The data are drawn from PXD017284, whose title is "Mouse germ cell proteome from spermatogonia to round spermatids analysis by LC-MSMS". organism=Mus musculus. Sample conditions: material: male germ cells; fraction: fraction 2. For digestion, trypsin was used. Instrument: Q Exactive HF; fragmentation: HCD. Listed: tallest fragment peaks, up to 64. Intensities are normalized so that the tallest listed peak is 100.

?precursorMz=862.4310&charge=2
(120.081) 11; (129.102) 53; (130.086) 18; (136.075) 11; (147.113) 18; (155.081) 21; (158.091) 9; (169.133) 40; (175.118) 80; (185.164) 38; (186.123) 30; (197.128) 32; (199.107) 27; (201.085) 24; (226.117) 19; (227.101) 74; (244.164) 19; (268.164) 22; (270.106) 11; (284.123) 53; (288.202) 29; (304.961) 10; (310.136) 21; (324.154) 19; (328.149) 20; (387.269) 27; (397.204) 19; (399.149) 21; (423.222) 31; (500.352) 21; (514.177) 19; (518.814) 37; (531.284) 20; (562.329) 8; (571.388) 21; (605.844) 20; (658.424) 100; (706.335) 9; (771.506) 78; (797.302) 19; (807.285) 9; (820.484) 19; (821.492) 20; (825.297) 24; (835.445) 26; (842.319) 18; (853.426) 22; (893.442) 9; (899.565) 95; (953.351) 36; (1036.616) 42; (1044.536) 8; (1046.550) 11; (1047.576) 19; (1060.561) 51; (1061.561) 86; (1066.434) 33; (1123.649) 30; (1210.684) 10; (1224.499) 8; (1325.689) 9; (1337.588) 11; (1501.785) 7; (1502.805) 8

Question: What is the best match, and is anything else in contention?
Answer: (-17.03)-QSAEDSSHQISALVLR
Probability correct: 99%

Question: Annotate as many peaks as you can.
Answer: 175.118: y1 | 288.202: y2 | 387.269: y3 | 500.352: y4 | 571.388: y5 | 658.424: y6 | 771.506: y7 | 899.565: y8 | 1036.616: y9 | 518.814: y9^2 | 1123.649: y10 | 562.329: y10^2 | 1210.684: y11 | 605.844: y11^2 | 270.106: b3 | 399.149: b4 | 514.177: b5 | 825.297: b8 | 953.351: b9 | 1066.434: b10 | 1224.499: b12 | 1337.588: b13 | 158.091: y1-NH3 | 807.285: b8-H2O | 797.302: a8 | 853.426: prec-H2O^2 | 201.085: AE internal

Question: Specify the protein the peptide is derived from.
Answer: Rab GTPase-binding effector protein 1 (Rabep1, O35551), residues 587 to 602.

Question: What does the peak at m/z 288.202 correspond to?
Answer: The ion observed at m/z 288.202 is y2. It represents the last 2 residues (LR), charge 1+.

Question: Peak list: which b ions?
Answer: b3, b4, b5, b8, b9, b10, b12 and b13.